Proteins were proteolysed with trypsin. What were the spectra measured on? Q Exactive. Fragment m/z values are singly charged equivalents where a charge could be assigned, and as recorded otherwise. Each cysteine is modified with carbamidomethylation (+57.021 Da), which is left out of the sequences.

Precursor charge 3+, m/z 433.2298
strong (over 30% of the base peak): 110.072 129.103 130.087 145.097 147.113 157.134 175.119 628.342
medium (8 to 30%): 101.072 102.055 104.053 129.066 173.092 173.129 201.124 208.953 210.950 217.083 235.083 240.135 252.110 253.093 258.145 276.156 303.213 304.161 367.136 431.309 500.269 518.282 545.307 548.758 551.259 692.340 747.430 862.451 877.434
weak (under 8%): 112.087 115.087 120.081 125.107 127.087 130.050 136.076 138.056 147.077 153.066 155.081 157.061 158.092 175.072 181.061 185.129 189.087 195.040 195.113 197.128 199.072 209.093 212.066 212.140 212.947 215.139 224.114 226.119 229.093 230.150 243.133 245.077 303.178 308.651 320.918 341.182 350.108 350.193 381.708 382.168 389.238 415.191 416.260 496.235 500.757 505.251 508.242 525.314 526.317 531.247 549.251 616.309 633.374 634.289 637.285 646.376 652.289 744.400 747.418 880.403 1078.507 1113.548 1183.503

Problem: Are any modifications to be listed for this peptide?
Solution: The answer is no.

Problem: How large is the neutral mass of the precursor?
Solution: Neutral mass = 3 × (m/z − 1.00728) = 1296.668 Da.

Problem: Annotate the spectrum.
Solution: {"y1+ +K": 147.113, "y2+ +E": 276.156, "y3+ +L": 389.238, "y4+ +E": 518.282, "y5+ +K": 646.376, "y6+ +T": 747.430, "y7+ +D": 862.451, "y9+ +NH": 1113.548, "b2+ +AI": 185.129, "b5+ +NHD": 551.259, "y1-H2O+": 129.103, "y1-NH3+": 130.087, "y2-H2O+": 258.145, "y4-H2O+": 500.269, "y9-NH3++": 548.758, "b6-H2O+": 634.289, "a2+": 157.134, "int(NHD)": 367.136, "imm E": 102.055, "imm H": 110.072}

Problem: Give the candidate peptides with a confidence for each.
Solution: AINHDTKELEK
Estimated probability: 99%

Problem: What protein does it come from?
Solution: Structural maintenance of chromosomes protein 3 (SMC3, Q9UQE7), residues 914 to 924.

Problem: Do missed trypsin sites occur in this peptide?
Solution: 1, located after K7.

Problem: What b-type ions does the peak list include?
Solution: b2 and b5.

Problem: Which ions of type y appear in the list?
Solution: y1, y2, y3, y4, y5, y6, y7 and y9.